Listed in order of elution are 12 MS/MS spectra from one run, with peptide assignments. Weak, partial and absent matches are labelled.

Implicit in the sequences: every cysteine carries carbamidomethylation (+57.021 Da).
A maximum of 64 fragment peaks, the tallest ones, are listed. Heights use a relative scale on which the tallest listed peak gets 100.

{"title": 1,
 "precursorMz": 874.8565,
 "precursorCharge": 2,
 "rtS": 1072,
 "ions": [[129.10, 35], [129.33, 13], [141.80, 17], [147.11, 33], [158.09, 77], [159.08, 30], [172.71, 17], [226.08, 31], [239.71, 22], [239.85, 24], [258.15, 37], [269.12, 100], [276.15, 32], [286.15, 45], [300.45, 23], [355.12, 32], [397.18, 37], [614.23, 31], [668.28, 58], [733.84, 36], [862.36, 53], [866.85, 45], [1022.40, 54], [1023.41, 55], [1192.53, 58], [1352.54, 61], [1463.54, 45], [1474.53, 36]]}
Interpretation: [Delta:H(2)C(2)]-NQQCGLCGHYDNEK
Match confidence: 90%
Alternative assignments: none
Matched peaks: 147.11: y1 | 276.15: y2 | 668.28: y5 | 862.36: y7 | 1022.40: y8 | 1352.54: y11 | 269.12: b2 | 397.18: b3 | 614.23: b5 | 129.10: y1-H2O | 258.15: y2-H2O | 1463.54: y12-NH3 | 1023.41: y8 M+1

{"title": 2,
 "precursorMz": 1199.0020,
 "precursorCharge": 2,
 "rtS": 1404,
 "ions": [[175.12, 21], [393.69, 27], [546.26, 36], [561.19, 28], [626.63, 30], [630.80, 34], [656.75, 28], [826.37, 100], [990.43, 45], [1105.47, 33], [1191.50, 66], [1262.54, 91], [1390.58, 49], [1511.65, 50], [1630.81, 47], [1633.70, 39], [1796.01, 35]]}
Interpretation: GYENNWNQQASNSNQDNQER at M+1
Match confidence: 65%
Alternative assignments: GYENNWN[Deamidated]QQASNSNQDNQER [15%]; GYENNWNQ[Deamidated]QASNSNQDNQER [5%]
Deamidation and a 13C precursor both add about 1 Da.
Matched peaks (best match): 175.12: y1 | 546.26: y4 | 990.43: y8 | 1191.50: y10 | 1262.54: y11 | 1390.58: y12 | 561.19: b5-NH3

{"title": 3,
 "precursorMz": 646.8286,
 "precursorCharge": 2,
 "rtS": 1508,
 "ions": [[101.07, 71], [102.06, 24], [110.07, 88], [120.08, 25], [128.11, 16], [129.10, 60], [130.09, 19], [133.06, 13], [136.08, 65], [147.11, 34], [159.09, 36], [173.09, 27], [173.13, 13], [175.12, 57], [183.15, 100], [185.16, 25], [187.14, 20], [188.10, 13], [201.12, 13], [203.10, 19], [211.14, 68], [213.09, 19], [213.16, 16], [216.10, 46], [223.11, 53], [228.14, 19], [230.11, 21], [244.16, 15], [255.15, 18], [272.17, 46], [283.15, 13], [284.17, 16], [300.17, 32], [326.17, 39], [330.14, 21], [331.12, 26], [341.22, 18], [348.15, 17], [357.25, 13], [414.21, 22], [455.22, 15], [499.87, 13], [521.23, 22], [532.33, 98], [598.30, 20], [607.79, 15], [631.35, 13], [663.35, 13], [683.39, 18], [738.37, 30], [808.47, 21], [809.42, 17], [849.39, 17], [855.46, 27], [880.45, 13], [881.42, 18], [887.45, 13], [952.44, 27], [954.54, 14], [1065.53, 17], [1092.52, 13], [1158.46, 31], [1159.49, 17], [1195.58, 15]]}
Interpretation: PLDSAAPVEEHK
Match confidence: 99%
Alternative assignments: none
Matched peaks: 147.11: y1 | 284.17: y2 | 738.37: y6 | 809.42: y7 | 1195.58: y11 | 598.30: y11^2 | 211.14: b2 | 326.17: b3 | 880.45: b9 | 129.10: y1-H2O | 130.09: y1-NH3 | 183.15: a2 | 230.11: internal SAA | 455.22: internal PVEE | 102.06: imm(E) | 110.07: imm(H)

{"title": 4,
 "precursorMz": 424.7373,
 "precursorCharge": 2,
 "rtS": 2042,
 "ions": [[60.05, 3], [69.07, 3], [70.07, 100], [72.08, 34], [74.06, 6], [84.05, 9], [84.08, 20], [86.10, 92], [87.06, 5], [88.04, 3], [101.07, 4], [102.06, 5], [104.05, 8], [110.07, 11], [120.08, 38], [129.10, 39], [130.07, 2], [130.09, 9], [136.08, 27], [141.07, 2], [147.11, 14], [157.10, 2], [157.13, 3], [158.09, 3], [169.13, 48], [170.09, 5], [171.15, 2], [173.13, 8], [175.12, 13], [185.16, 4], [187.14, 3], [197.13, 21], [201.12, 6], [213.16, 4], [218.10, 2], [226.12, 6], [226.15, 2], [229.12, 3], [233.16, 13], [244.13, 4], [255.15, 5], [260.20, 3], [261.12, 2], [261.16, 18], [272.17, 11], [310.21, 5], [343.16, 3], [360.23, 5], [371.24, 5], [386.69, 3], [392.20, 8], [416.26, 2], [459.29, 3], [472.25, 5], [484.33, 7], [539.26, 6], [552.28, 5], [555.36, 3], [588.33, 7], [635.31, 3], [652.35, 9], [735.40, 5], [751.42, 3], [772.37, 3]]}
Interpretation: PVLFMNK
Match confidence: 99%
Alternative assignments: none
Matched peaks: 147.11: y1 | 261.16: y2 | 392.20: y3 | 539.26: y4 | 652.35: y5 | 751.42: y6 | 197.13: b2 | 310.21: b3 | 129.10: y1-H2O | 130.09: y1-NH3 | 244.13: y2-NH3 | 169.13: a2 | 185.16: internal VL-CO | 213.16: internal VL | 360.23: internal VLF | 70.07: imm(P) | 72.08: imm(V) | 84.08: imm(K-NH3) | 86.10: imm(L/I) | 87.06: imm(N) | 104.05: imm(M) | 120.08: imm(F)

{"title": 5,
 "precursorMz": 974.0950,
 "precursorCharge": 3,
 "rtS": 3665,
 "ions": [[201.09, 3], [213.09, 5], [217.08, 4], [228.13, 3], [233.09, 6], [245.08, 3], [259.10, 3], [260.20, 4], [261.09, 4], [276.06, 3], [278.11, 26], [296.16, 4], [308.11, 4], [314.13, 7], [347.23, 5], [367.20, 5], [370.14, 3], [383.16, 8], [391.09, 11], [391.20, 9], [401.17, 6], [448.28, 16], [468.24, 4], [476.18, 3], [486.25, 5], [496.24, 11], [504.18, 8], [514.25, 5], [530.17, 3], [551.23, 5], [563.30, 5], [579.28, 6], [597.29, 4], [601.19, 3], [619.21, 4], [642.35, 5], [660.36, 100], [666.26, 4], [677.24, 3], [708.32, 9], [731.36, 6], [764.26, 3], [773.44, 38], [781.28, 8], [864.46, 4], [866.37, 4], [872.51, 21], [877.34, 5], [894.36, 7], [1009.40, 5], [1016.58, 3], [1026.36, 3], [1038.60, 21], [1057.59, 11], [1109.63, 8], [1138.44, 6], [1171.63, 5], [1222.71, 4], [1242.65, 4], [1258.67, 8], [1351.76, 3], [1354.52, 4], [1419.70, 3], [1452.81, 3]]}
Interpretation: YNICDDIDESEFCSNGQVLPDTSIK at M+1
Match confidence: 99%
Alternative assignments: none
Matched peaks: 260.20: y2 | 347.23: y3 | 448.28: y4 | 563.30: y5 | 660.36: y6 | 773.44: y7 | 872.51: y8 | 1057.59: y10 | 1171.63: y11 | 1258.67: y12 | 278.11: b2 | 391.20: b3 | 551.23: b4 | 666.26: b5 | 781.28: b6 | 894.36: b7 | 1009.40: b8 | 1138.44: b9 | 1354.52: b11 | 642.35: y6-H2O | 261.09: b2-NH3 | 764.26: b6-NH3 | 877.34: b7-NH3 | 866.37: a7 | 213.09: internal PD | 217.08: internal ES | 228.13: internal NI | 245.08: internal DE | 259.10: internal SNG | 276.06: internal CD | 308.11: internal FC | 314.13: internal PDT | 391.09: internal CDD | 401.17: internal PDTS | 504.18: internal ICDD | 514.25: internal PDTSI

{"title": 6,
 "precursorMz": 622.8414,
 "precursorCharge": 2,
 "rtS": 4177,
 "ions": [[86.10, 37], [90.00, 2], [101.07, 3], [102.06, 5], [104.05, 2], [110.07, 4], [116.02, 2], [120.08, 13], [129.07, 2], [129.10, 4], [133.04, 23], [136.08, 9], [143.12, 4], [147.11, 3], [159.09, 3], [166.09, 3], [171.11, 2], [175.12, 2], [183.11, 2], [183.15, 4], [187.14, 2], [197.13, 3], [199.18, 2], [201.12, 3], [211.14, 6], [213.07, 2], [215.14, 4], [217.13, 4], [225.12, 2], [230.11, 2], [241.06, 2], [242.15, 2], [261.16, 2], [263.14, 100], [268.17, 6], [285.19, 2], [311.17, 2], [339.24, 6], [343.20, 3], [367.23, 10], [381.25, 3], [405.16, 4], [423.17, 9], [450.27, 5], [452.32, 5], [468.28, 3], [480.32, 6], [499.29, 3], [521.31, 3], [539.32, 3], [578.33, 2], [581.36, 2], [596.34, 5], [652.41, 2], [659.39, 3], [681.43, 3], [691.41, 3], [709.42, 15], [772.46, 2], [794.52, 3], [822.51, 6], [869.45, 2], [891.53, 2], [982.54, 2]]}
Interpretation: KEPIIQLCPF
Match confidence: 99%
Alternative assignments: none
Matched peaks: 166.09: y1 | 263.14: y2 | 423.17: y3 | 468.28: b4 | 581.36: b5 | 709.42: b6 | 822.51: b7 | 982.54: b8 | 405.16: y3-H2O | 450.27: b4-H2O | 691.41: b6-H2O | 681.43: a6 | 794.52: a7 | 183.15: internal PI-CO | 211.14: internal PI | 242.15: internal IQ | 86.10: imm(L/I) | 101.07: imm(Q) | 102.06: imm(E) | 120.08: imm(F) | 133.04: imm(C(cam))

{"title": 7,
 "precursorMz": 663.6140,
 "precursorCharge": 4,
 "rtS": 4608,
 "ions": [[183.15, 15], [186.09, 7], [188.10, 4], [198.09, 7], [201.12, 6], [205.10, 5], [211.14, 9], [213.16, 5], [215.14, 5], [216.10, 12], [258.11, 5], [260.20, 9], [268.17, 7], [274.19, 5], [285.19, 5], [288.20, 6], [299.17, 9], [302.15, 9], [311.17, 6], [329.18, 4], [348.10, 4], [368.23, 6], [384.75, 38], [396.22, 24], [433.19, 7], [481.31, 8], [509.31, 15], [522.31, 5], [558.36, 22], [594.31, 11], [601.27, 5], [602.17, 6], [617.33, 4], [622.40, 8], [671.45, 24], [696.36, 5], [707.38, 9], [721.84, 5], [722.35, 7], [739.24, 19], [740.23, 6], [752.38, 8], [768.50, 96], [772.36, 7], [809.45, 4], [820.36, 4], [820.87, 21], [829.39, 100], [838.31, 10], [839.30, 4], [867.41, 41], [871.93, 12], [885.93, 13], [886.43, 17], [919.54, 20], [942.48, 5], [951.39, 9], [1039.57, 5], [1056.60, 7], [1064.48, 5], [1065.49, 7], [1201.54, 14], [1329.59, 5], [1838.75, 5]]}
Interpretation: NTIQHILVHMEN[Ammonia-loss]EDILPLGQILK
Match confidence: 70%
Alternative assignments: none
Matched peaks: 260.20: y2 | 558.36: y5 | 671.45: y6 | 768.50: y7 | 384.75: y7^2 | 216.10: b2 | 329.18: b3 | 707.38: b6 | 919.54: b8 | 1056.60: b9 | 829.39: b14^2 | 885.93: b15^2 | 198.09: b2-H2O | 311.17: b3-H2O | 1039.57: b9-NH3 | 820.87: b14-NH3^2 | 188.10: a2 | 183.15: internal LP-CO | 186.09: internal GQ | 211.14: internal LP | 213.16: internal LV | 215.14: internal TI | 268.17: internal PLG | 299.17: internal LGQ | 396.22: internal PLGQ | 509.31: internal PLGQI | 622.40: internal PLGQIL | 886.43: b15^2 M+1

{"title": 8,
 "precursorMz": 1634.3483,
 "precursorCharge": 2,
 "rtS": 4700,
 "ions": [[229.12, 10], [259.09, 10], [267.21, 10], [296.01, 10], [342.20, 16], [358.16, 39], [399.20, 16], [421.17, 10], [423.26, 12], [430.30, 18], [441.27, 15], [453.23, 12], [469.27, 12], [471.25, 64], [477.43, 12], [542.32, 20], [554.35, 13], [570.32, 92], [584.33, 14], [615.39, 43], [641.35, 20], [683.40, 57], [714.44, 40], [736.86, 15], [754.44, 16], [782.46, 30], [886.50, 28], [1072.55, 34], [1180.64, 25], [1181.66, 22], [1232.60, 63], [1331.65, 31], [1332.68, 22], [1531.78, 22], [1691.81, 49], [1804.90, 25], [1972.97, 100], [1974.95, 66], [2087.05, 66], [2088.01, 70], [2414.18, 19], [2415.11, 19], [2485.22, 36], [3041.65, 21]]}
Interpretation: LVEEVLVANNVNPALCSLVCGEGDVGQALVK at M+1
Match confidence: 99%
Alternative assignments: none
Matched peaks: 430.30: y4 | 615.39: y6 | 714.44: y7 | 886.50: y9 | 1072.55: y11 | 1232.60: y12 | 1331.65: y13 | 1531.78: y15 | 1691.81: y16 | 1804.90: y17 | 1972.97: y19 | 2087.05: y20 | 2414.18: y23 | 2485.22: y24 | 342.20: b3 | 471.25: b4 | 570.32: b5 | 683.40: b6 | 782.46: b7 | 1180.64: b11 | 453.23: b4-H2O | 229.12: internal VE | 259.09: internal EE | 358.16: internal VEE | 399.20: internal VANN | 441.27: internal EVLV

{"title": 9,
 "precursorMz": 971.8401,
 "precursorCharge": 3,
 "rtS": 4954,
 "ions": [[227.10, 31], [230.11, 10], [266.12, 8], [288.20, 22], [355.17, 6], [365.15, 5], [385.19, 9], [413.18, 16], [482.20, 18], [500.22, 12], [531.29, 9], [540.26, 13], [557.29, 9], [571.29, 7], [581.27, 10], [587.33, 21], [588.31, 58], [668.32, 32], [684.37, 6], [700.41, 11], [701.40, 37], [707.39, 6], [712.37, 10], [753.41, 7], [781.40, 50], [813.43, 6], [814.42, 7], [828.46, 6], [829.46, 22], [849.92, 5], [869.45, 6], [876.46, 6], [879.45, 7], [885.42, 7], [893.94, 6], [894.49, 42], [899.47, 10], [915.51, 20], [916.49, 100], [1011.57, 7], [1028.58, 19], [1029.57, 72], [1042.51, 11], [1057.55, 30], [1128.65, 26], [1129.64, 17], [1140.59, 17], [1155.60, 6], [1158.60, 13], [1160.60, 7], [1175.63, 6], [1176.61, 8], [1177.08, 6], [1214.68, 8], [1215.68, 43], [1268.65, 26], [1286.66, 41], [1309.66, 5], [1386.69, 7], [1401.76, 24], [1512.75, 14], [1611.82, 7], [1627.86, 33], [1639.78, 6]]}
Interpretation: MSALHQIIYTQPEWSVLSQIGN[Deamidated]QLR
Match confidence: 50%
Alternative assignments: MSALHQIIYTQPEWSVLSQIGNQ[Deamidated]LR [45%]
The fragments leave the site open.
Matched peaks (best match): 288.20: y2 | 531.29: y4 | 588.31: y5 | 701.40: y6 | 829.46: y7 | 916.49: y8 | 1029.57: y9 | 1128.65: y10 | 1215.68: y11 | 1401.76: y12 | 1627.86: y14 | 814.42: y14^2 | 540.26: b5 | 668.32: b6 | 781.40: b7 | 894.49: b8 | 1057.55: b9 | 1158.60: b10 | 1286.66: b11 | 1512.75: b13 | 849.92: b14^2 | 684.37: y6-NH3 | 899.47: y8-NH3 | 1011.57: y9-H2O | 869.45: y15-H2O^2 | 385.19: b4-H2O | 1140.59: b10-H2O | 1268.65: b11-H2O | 753.41: a7 | 227.10: internal PE | 230.11: internal TQ | 266.12: internal HQ | 413.18: internal PEW | 500.22: internal PEWS | 712.37: internal PEWSVL

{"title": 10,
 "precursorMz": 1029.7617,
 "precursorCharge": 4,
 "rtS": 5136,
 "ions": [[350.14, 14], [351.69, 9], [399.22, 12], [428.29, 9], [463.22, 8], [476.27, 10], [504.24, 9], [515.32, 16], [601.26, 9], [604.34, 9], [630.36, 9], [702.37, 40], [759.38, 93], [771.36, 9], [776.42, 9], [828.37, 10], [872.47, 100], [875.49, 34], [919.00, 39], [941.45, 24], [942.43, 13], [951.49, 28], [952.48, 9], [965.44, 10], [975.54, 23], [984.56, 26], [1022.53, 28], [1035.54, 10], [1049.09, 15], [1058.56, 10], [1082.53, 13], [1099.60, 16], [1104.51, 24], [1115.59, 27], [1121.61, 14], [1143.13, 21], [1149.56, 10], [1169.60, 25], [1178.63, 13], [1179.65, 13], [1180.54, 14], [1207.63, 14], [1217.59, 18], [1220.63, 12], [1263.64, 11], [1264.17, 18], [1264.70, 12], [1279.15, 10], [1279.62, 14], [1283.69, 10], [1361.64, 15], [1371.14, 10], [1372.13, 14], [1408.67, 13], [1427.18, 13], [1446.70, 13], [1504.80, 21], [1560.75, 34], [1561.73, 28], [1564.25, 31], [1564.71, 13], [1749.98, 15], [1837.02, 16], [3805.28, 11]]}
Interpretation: AVYQNHDIYLLDDPMSAVDAHVGSQLFGSVIGPEGMLR at M+1
Match confidence: 90%
Alternative assignments: none
Matched peaks: 476.27: y4 | 702.37: y6 | 351.69: y6^2 | 759.38: y7 | 872.47: y8 | 1058.56: y10 | 1115.59: y11 | 1035.54: y20^2 | 828.37: b7 | 941.45: b8 | 1104.51: b9 | 1217.59: b10 | 1560.75: b13 | 1427.18: b26^2 | 1220.63: y24-H2O^2 | 965.44: b17-NH3^2 | 1361.64: b25-H2O^2 | 1564.25: b29-NH3^2

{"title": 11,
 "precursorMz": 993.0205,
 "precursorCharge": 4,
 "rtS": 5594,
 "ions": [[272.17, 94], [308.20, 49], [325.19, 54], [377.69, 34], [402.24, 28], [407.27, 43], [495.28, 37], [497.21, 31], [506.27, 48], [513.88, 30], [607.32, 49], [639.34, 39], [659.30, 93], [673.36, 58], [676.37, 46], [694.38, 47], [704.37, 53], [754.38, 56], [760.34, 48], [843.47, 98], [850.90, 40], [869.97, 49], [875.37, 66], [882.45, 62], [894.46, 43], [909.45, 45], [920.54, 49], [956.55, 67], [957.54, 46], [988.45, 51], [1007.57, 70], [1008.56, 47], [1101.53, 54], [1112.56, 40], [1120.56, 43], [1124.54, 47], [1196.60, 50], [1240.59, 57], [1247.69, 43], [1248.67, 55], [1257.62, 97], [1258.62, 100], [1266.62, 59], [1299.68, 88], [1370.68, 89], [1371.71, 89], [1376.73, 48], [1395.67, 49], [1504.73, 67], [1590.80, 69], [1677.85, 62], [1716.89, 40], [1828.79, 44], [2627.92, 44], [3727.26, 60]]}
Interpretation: EHLSSILNSFEIPPIVGTEILSPVQ[Deamidated]AANQQFTSFPR at M+1
Match confidence: 65%
Alternative assignments: EHLSSILNSFEIPPIVGTEILSPVQAANQQFTSFPR at M+2 [25%]
Deamidation and a 13C precursor both add about 1 Da.
Matched peaks (best match): 272.17: y2 | 506.27: y4 | 607.32: y5 | 754.38: y6 | 377.69: y6^2 | 882.45: y7 | 1124.54: y9 | 1266.62: y11 | 1395.67: y12 | 1299.68: y24^2 | 894.46: b8 | 1257.62: b11 | 1370.68: b12 | 1677.85: b15 | 1240.59: b11-NH3 | 308.20: internal IPP | 407.27: internal PPIV | 1258.62: b11 M+1

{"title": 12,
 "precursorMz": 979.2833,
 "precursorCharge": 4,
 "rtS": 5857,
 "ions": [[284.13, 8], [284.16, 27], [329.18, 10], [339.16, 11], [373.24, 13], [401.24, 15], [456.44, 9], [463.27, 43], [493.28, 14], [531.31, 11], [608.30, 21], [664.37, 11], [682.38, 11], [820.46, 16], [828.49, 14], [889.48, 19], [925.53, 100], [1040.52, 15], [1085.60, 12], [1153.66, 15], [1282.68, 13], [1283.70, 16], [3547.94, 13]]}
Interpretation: LTSVPPNIADLVSLQSLNLWNNQIEDLPPSISSLPK at M+1
Match confidence: 50%
Alternative assignments: none
Matched peaks: 531.31: y5 | 828.49: y8 | 925.53: y9 | 463.27: y9^2 | 1153.66: y11 | 1282.68: y12 | 401.24: b4 | 284.16: b3-H2O | 373.24: a4 | 329.18: internal SLQ | 608.30: internal PPNIAD

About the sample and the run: The protease used was trypsin. Fragmentation = HCD.